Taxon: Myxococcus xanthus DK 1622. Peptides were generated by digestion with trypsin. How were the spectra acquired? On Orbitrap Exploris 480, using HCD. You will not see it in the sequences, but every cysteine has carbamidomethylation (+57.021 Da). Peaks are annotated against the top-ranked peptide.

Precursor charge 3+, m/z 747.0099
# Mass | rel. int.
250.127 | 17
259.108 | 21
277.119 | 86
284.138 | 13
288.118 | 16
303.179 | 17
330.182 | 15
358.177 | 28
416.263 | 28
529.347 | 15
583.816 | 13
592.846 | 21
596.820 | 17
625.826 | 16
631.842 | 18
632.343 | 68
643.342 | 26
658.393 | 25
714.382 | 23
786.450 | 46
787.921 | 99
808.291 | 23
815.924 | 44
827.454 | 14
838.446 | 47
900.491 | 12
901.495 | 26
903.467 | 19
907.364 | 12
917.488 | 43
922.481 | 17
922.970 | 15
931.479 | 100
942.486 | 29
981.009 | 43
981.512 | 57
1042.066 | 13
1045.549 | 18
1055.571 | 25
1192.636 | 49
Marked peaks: y2 303.179, y3 416.263, y4 529.347, y5 658.393, y6 786.450, b9 907.364, y7 917.488, y8 1045.549
Putative peptide: CSDGLSGMVTDAQMQEILQR [good, 90%]
Elemental formula: C89H151N27O34S3
Intensity explained: 17%
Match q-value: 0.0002
Taxon: Myxococcus xanthus
Observed mass: 2238.008 Da
Termini: one end was not made by the enzyme